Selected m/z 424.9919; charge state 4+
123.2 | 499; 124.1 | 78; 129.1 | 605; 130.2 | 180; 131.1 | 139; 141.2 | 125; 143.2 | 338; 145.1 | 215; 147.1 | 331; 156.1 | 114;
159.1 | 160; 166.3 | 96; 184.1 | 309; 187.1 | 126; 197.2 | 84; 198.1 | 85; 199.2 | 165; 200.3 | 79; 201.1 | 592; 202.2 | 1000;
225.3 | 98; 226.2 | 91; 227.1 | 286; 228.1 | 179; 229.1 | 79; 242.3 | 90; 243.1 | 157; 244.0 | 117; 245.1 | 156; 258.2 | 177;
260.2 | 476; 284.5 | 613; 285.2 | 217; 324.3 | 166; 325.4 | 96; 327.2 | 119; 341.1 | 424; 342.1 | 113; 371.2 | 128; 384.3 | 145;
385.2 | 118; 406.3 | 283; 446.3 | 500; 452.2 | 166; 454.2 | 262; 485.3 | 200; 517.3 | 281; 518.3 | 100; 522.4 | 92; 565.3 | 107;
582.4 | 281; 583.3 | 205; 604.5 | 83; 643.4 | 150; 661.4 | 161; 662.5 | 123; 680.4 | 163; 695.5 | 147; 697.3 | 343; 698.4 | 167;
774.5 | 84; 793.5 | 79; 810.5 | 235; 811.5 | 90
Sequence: DIKPENLLLGSAGELK (confidence 99%)
Calculated monoisotopic mass: 1695.9407 Da
Mass error: -1.3 ppm
Bond coverage: 11 of 15
Protein: Aurora kinase A (AURKA, O14965)
Organism: Homo sapiens
Neutral mass: 1695.938 Da
Assigned peaks: y1 at 147.1, y2 at 260.2, y4 at 446.3, y5 at 517.3, y6 at 604.5, y7 at 661.4, y8 at 774.5, b2 at 229.1, b4 at 454.2, b6 at 697.3, b7 at 810.5, y1-H2O at 129.1, y2-NH3 at 243.1, b5-H2O at 565.3, b7-NH3 at 793.5, a2 at 201.1, y5 isotope at 518.3, b6 isotope at 698.4, b7 isotope at 811.5

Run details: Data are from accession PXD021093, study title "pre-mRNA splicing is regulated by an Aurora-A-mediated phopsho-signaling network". The sample derives from Homo sapiens. The sample: strain: U2OS; material: whole cell extract; treatment: paclitaxel (mitotic arrest); dose: 1 µg/ml; time: 18 h; extract: anti-GFP affinity purification, on-bead digest. Peptides were generated by digestion with trypsin. MS/MS acquired on Orbitrap Fusion. Fragments were measured at unit resolution, so match them within 0.5 m/z.